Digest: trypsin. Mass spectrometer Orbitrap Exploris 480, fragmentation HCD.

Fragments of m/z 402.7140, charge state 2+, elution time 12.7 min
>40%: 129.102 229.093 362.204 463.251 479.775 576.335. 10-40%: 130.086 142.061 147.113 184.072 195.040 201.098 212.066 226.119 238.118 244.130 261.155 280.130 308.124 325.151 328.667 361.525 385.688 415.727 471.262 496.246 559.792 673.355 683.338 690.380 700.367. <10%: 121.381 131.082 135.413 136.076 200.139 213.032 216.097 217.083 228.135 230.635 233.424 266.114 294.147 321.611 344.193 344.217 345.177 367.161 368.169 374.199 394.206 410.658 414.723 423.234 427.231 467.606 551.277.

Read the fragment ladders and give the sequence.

At charge 2+, a precursor m/z of 402.7140 gives a neutral mass of 803.413 Da.

y series, C-terminal end first, starting from the mass of water plus a proton (19.018):
y1 147.113: +128.095 = K
y2 261.155: +114.042 = N
y3 362.204: +101.049 = T
y4 463.251: +101.047 = T
y5 576.335: +113.084 = L/I
y6 690.380: +114.045 = N
Subtracting the last y ion from MH+: 114.04 = N

NNLTTNK is the matched peptide, and its calculated mass is 803.414 Da. The mass differences alone cannot distinguish L from I.

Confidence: 99%
Assignments: 129.102 is y1-H2O, 130.086 is y1-NH3, 147.113 is y1, 200.139 is internal NL-CO, 201.098 is a2, 212.066 is b2-NH3, 216.097 is internal TN, 228.135 is internal NL, 229.093 is b2, 244.130 is y2-NH3, 261.155 is y2, 325.151 is b3-NH3, 344.193 is y3-H2O, 345.177 is y3-NH3, 362.204 is y3, 463.251 is y4, 576.335 is y5, 673.355 is y6-NH3, 690.380 is y6